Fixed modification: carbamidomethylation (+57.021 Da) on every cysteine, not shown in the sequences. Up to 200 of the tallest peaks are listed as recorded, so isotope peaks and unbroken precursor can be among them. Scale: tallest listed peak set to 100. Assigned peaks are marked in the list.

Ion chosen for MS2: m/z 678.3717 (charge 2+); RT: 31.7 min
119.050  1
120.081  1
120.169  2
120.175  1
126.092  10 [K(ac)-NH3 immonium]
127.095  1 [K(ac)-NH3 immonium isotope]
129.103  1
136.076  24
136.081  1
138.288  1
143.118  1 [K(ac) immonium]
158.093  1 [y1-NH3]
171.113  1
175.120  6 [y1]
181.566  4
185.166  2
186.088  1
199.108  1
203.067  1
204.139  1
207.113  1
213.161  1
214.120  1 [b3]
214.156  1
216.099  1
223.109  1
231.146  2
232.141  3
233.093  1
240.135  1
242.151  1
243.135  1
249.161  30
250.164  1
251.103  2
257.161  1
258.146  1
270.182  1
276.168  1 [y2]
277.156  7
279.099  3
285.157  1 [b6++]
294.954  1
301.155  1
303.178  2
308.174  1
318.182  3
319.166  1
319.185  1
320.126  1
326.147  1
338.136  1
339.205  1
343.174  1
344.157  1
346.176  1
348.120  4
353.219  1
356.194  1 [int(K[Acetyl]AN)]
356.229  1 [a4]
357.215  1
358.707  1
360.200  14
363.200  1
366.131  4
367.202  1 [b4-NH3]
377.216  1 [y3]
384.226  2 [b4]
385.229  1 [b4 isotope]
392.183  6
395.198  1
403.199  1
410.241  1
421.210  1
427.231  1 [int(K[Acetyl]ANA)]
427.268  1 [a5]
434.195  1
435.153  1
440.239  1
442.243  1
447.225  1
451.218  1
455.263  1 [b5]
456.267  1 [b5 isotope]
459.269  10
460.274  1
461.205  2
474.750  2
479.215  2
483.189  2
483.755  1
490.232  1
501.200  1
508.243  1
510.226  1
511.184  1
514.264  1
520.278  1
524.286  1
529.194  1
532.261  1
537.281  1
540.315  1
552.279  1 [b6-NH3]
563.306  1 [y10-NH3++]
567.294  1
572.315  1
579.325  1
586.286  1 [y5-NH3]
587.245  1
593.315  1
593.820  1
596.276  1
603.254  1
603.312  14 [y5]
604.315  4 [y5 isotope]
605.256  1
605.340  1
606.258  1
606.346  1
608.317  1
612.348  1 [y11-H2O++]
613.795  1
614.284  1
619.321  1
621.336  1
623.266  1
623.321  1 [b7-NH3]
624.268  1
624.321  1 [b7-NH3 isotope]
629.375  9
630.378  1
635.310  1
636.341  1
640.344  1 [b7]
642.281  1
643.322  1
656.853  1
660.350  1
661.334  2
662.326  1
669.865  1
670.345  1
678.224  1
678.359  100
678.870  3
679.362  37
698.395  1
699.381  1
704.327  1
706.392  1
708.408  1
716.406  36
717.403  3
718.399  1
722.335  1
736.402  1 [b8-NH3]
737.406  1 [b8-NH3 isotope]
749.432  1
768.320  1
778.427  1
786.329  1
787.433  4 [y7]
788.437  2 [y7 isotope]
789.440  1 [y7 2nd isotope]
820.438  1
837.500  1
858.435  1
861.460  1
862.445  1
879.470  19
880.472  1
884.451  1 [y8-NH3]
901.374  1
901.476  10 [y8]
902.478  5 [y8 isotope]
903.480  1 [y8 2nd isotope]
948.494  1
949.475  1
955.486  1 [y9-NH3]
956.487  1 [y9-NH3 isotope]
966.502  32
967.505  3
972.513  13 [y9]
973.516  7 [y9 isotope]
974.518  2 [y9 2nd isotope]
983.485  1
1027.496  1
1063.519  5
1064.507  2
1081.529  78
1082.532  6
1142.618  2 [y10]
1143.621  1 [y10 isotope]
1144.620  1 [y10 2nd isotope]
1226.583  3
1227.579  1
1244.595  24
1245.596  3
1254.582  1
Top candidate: GGVK[Acetyl]ANALPETTR
Certainty: high, 99%
Modifications: acetylation on K4
Elemental formula: C57H98N18O20
Monoisotopic mass: 1354.7205 Da
Matched intensity: 15%
Bonds covered: 9 of 12
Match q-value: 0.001
Source protein: Carboxypeptidase S (CPS1, P27614)
Organism: Saccharomyces cerevisiae
Observed mass: 1354.729 Da

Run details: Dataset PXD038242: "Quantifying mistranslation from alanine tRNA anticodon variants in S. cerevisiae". Organism(s): Saccharomyces cerevisiae. The sample: material: cells; medium: medium lacking leucine and uracil. Peptides were produced with trypsin as the protease. The peptide ions were fragmented by HCD; the mass spectrometer was Orbitrap Eclipse.